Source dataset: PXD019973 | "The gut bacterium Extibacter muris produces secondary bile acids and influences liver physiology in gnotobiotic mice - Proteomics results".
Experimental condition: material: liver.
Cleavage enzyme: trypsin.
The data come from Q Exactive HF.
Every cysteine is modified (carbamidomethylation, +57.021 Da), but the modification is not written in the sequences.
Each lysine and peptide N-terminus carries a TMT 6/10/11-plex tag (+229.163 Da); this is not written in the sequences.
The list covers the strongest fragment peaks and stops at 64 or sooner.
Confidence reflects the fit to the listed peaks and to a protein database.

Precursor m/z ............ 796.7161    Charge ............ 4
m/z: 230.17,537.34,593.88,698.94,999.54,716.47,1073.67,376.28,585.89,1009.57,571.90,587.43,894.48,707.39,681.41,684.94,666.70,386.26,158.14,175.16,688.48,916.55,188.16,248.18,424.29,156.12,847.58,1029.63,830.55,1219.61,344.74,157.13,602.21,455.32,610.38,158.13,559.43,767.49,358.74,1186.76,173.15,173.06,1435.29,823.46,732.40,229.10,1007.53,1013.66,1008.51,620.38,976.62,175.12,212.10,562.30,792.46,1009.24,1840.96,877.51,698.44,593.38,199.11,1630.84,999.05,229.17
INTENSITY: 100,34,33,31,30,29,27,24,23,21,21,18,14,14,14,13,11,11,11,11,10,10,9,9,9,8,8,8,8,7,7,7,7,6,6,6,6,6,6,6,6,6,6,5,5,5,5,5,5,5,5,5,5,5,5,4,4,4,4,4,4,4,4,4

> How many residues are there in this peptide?
The peptide has 17 residues.

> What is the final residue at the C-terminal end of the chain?
K = lysine.

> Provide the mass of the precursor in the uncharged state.
By the relation M = (m/z − 1.00728) × 4, M is 3182.835 Da.

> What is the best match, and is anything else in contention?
{"KEPKPEPMEEDLPENKK": "99%"}

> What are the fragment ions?
229.10 = int(PM), 230.17 = cleaved tag, 358.74 = b2^2, 376.28 = y1, 424.29 = y3^2, 455.32 = int(PK), 537.34 = y5^2, 559.43 = a1, 585.89 = b4^2, 587.43 = b1, 593.88 = y6^2, 602.21 = int(PMEED), 666.70 = b11^3, 681.41 = int(EPKP), 688.48 = a2, 698.94 = b6^2, 716.47 = b2, 792.46 = prec-17^4, 823.46 = y15^3, 830.55 = y3-17, 847.58 = y3, 877.51 = b9^2, 894.48 = y11^2, 976.62 = y4, 999.54 = b11^2, 1007.53 = y13^2, 1073.67 = y5, 1186.76 = y6

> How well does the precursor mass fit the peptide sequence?
The calculated value is m/z 796.7132, and the resulting error is +3.7 ppm.

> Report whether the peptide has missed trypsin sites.
2 found, after K1 and K16.